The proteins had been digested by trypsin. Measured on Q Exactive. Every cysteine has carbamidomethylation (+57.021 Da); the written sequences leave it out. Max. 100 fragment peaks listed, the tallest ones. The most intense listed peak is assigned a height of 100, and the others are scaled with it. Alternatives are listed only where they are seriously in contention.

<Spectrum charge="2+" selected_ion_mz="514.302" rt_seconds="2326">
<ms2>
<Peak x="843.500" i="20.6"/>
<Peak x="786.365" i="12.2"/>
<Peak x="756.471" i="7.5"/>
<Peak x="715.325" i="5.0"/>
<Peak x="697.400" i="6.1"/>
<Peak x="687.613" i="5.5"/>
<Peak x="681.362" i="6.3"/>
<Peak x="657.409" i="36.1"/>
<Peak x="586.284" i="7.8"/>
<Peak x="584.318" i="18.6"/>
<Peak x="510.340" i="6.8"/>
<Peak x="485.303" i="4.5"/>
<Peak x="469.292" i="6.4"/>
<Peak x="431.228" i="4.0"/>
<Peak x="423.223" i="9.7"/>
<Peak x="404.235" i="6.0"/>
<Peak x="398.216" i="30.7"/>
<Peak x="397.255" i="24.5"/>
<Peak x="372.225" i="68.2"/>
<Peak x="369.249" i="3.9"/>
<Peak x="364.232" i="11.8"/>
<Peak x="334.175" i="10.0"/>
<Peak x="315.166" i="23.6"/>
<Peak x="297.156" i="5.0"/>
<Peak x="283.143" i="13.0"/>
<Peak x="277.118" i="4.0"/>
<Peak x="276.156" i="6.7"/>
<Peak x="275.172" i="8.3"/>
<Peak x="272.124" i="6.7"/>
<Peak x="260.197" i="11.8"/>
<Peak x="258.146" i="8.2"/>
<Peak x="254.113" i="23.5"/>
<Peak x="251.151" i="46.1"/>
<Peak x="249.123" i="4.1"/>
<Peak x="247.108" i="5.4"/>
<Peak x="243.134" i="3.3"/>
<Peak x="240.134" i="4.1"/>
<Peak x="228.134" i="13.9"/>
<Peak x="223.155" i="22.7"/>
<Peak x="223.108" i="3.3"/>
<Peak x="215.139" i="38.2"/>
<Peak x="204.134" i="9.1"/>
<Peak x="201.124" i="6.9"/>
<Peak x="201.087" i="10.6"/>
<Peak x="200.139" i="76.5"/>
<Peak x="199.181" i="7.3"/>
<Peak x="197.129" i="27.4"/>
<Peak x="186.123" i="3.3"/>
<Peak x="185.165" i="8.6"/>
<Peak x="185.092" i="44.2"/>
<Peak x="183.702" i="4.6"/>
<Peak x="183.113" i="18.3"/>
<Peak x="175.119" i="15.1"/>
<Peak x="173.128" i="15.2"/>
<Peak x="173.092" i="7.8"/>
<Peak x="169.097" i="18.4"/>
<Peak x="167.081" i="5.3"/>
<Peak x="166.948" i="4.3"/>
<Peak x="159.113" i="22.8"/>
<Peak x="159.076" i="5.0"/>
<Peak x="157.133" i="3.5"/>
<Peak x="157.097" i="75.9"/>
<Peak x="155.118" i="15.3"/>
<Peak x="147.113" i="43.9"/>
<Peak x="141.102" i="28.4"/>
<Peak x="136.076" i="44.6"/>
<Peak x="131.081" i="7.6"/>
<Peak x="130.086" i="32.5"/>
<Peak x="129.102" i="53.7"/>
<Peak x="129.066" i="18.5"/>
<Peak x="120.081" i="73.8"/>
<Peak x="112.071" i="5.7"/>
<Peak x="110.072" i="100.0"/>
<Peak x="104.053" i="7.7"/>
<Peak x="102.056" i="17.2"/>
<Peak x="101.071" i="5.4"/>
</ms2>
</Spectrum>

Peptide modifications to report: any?
None.

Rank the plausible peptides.
* SPSVFLHIK | secure

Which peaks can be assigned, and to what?
110.072 H immonium, 120.081 F immonium, 129.102 y1-18, 130.086 y1-17, 147.113 y1, 157.097 a2, 167.081 b2-18, 185.092 b2, 254.113 b3-18, 260.197 y2, 272.124 b3, 334.175 internal SVF, 364.232 internal LHI, 397.255 y3, 398.216 internal FLH, 431.228 internal PSVF, 510.340 y4, 657.409 y5, 756.471 y6
Probable co-eluting peptide: EIAEYFEK [z=2] - 243.134 b2, 276.156 y2, 423.223 y3, 586.284 y4, 715.325 y5, 786.365 y6